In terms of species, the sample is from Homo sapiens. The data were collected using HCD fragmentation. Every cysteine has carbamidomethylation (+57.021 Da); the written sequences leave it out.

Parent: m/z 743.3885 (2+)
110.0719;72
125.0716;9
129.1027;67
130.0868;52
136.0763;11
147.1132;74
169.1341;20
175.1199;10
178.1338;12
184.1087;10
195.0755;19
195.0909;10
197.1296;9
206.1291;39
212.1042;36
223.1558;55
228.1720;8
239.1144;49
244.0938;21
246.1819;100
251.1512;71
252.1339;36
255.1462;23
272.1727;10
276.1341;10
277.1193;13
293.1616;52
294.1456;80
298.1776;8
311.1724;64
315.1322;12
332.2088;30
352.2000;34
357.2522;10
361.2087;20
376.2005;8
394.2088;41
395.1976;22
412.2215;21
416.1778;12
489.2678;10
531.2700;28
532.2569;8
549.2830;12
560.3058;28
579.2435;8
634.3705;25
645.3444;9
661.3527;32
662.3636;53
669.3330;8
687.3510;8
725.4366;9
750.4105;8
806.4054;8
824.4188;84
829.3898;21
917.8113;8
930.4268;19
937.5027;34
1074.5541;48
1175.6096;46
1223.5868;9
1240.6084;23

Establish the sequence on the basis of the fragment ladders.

In neutral form, the 2+ precursor at m/z 743.3885 has a mass of 1484.762 Da.

y series from the C-terminal end, starting value H2O + H+ (19.018):
y1 147.1132: +128.0954 = K
y2 246.1819: +99.0687 = V
y3 361.2087: +115.0268 = D
y4 489.2678: +128.0591 = Q
y5 560.3058: +71.0380 = A
y6 661.3527: +101.0469 = T
y7 824.4188: +163.0661 = Y
y8 937.5027: +113.0839 = L/I
y9 1074.5541: +137.0514 = H
y10 1175.6096: +101.0555 = T
MH+ - last y ion: 310.16 = an unread stretch

b ions in order from the N-terminus, measured from a proton (1.007):
b2 212.1042: +211.0969 = a gap that fits N + P (order open)
b3 311.1724: +99.0682 = V
b4 412.2215: +101.0491 = T
b5 549.2830: +137.0615 = H
b6 662.3636: +113.0806 = L/I
b ion 1240.6084: +578.2448 = an unread stretch
From the final b ion to the whole peptide (MH+ minus water): 227.15 = a gap that fits A + R, or K + V (order open)

Reading, N- to C-terminus: [211.0969 Da]VTHLYTAQDVK (unresolved stretches are given as masses). L = Leu or Ile.

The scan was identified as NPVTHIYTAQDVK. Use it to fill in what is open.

- NP: calculated 211.096, observed 211.0969
Peptide mass: 1484.762 Da (calculated).

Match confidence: firm
Marked peaks: {"y1": 147.1132, "y2": 246.1819, "y3": 361.2087, "y4": 489.2678, "y5": 560.3058, "y6": 661.3527, "y7": 824.4188, "y8": 937.5027, "y9": 1074.5541, "y10": 1175.6096, "b2": 212.1042, "b3": 311.1724, "b4": 412.2215, "b5": 549.2830, "b6": 662.3636, "b11": 1240.6084, "y1-H2O": 129.1027, "y1-NH3": 130.0868, "y2-H2O": 228.1720, "y7-H2O": 806.4054, "b2-NH3": 195.0755, "b3-H2O": 293.1616, "b3-NH3": 294.1456, "b4-H2O": 394.2088, "b4-NH3": 395.1976, "b5-H2O": 531.2700, "b5-NH3": 532.2569, "a2": 184.1087, "a6": 634.3705, "internal-PV-CO": 169.1341, "internal-PV": 197.1296, "internal-HI-CO": 223.1558, "internal-TH": 239.1144, "internal-QD": 244.0938, "internal-HI": 251.1512, "internal-PVT": 298.1776, "internal-AQD": 315.1322, "internal-THI": 352.2000, "internal-TAQD": 416.1778, "H immonium": 110.0719, "Y immonium": 136.0763}